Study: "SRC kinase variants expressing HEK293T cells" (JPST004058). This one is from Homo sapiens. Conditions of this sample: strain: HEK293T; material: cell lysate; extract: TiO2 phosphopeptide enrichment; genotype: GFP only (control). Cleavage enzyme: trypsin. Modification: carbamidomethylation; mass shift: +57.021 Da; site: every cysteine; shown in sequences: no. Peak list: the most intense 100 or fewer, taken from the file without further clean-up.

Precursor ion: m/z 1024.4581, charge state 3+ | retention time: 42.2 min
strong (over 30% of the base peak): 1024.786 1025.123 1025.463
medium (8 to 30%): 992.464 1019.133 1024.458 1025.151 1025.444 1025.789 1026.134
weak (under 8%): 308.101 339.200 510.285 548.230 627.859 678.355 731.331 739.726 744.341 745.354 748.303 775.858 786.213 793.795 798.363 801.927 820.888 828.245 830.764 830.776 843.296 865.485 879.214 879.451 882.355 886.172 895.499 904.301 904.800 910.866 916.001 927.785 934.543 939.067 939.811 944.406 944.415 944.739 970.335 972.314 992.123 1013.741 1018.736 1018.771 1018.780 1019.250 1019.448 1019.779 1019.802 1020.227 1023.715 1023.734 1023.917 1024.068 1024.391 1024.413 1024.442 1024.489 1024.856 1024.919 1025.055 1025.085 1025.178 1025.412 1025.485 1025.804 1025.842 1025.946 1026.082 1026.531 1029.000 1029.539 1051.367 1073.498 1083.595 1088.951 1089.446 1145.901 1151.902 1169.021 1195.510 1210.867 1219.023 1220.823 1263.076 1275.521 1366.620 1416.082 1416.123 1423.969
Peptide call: QLPALDGSLMGPES[+79.9663]PPAQEEEAPVS[+79.9663]PHK
Probability: 85%
Competing matches: another sequence or form (15%)
Mass error: +4.2 ppm
Intensity explained: 24%
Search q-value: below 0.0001
Protein: Protein KRI1 homolog (KRI1, Q8N9T8)
Protein positions: 615-642
Species: Homo sapiens
Measured neutral mass: 3070.352 Da
Peak labels:
m/z 548.23: y4+
m/z 744.34: y6+ +PV
m/z 944.42: y8+ +EA
m/z 798.36: y14++
m/z 1088.95: y19++
m/z 339.20: b3+ +QLP
m/z 895.50: b9+
m/z 1026.53: b10+ +M
m/z 1366.62: y26-H3PO4++
m/z 678.36: b7-NH3+
m/z 1018.78: prec-NH3+++
m/z 1024.46: prec+++
m/z 1024.79: prec+++ M+1
m/z 1089.45: y19++ M+1